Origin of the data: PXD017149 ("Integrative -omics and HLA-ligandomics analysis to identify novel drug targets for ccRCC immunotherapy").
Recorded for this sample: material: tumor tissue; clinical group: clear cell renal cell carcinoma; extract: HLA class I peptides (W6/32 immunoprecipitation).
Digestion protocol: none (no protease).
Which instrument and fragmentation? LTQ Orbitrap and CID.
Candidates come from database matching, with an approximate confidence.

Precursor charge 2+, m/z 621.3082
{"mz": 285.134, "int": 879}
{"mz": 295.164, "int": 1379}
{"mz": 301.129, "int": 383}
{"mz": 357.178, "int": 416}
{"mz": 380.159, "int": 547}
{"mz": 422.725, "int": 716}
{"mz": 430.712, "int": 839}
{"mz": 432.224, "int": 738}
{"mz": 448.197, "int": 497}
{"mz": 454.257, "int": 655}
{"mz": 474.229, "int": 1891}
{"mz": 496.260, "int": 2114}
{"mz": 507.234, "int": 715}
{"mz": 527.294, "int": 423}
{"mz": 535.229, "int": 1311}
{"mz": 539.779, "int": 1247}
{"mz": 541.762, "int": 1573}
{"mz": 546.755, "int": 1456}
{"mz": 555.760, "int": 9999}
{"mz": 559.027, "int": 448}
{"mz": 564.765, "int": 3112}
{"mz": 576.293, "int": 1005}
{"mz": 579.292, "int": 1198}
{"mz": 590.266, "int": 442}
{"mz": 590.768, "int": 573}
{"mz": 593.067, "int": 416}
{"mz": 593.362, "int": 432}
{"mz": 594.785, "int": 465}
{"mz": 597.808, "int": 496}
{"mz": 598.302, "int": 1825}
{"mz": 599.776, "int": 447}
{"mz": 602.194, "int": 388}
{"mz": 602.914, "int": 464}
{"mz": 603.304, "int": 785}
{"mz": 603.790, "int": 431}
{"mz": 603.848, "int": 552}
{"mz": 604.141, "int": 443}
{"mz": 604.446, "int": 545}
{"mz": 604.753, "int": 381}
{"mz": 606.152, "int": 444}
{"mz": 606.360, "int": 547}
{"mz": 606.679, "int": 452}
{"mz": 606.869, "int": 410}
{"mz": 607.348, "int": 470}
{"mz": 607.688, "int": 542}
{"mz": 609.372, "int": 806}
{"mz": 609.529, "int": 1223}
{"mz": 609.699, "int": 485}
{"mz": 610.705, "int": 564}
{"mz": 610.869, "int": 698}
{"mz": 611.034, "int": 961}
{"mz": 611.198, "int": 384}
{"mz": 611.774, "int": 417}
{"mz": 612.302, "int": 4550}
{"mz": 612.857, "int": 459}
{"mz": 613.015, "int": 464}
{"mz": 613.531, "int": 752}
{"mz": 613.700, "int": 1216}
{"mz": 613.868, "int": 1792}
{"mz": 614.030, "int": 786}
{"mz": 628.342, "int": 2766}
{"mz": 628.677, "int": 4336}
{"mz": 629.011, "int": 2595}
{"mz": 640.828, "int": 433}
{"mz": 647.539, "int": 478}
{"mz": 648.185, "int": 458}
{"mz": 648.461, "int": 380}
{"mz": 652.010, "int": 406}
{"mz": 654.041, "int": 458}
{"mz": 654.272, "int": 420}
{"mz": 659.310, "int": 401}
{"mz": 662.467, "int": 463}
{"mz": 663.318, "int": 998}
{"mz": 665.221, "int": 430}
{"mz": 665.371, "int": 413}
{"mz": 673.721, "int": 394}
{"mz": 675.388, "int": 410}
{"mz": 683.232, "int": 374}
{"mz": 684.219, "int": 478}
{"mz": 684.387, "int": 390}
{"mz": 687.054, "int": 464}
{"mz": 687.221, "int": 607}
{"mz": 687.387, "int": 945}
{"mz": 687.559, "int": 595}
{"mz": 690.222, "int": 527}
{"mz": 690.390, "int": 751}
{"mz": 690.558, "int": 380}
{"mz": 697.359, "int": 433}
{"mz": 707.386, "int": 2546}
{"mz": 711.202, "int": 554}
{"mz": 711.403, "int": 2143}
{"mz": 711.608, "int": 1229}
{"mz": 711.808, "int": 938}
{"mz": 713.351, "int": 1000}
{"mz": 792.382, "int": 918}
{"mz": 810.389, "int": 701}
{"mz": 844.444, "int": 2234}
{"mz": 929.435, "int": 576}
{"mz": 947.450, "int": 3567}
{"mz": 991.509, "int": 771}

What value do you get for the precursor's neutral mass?
It is 1240.602 Da, since (m/z − 1.00728) × 2 gives that value.

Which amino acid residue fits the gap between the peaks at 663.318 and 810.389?
Between the peaks lies a gap of 147.071, matching phenylalanine (F), for which the residue mass is 147.068.

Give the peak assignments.
295.164 y2 | 432.224 y3 | 579.292 y4 | 707.386 y5 | 844.444 y6 | 422.725 y6 2+ | 991.509 y7 | 496.260 y7 2+ | 539.779 y8 2+ | 535.229 b4 | 663.318 b5 | 810.389 b6 | 947.450 b7 | 474.229 b7 2+ | 555.760 b8 2+ | 380.159 b3-H2O | 792.382 b6-H2O | 929.435 b7-H2O | 546.755 b8-H2O 2+ | 507.234 a4 | 612.302 p-H2O 2+ | 448.197 int. FHY | 576.293 int. KFHY

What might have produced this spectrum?
1) YSFHKFHYL 99%

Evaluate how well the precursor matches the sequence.
The computed m/z is 621.3087; the error is therefore -0.9 ppm.